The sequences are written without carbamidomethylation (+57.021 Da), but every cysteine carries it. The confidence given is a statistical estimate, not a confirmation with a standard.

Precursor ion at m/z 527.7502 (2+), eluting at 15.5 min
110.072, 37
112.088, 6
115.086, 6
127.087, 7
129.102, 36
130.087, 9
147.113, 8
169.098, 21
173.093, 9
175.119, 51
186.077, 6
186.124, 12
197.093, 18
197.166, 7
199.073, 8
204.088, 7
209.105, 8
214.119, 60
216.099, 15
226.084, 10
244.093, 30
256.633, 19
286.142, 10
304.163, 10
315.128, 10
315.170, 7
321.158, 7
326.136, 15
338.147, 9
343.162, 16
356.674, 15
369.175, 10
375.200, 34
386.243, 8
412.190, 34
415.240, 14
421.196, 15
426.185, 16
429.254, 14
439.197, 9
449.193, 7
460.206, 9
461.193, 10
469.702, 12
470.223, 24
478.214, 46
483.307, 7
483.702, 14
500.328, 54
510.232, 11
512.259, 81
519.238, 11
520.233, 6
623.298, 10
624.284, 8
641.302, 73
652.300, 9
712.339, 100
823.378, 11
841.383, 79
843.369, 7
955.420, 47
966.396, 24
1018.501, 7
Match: VNEAEHAER 99%
Chemical formula: C42H67N15O17
Error: +1.8 ppm
Share of listed intensity explained: 69%
Backbone bonds with an ion: 8 of 8
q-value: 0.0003
Measured neutral mass: 1053.486 Da
Stretches of unproven order: none
Assigned peaks: H immonium 110.072, R-NH3 immonium 112.088, y1 175.119, a2 186.124, b2-NH3 197.093, internal-HA 209.105, b2 214.119, internal-NE-CO 216.099, internal-NE-H2O 226.084, internal-NE 244.093, y4^2 256.633, y2 304.163, internal-NEA 315.128, a3 315.170, y5^2 321.158, b3-NH3 326.136, internal-AEH 338.147, b3 343.162, y6^2 356.674, y3 375.200, y7-H2O^2 412.190, y7^2 421.196, y8-NH3^2 469.702, y8^2 478.214, y4 512.259, precursor-NH3^2 519.238, y5-H2O 623.298, y5 641.302, y6 712.339, y7-H2O 823.378, y7 841.383, y8 955.420

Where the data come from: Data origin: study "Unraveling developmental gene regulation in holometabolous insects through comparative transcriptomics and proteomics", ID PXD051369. Sample from Bombyx mori. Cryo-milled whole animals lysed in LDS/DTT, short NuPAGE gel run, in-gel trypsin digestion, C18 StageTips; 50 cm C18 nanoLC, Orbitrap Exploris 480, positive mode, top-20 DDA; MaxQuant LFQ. Recorded for this sample: material: whole animal; time: pupa, day 3 post-pupation; stage: pupa. For digestion, trypsin was used. Measured on Orbitrap Exploris 480 (HCD).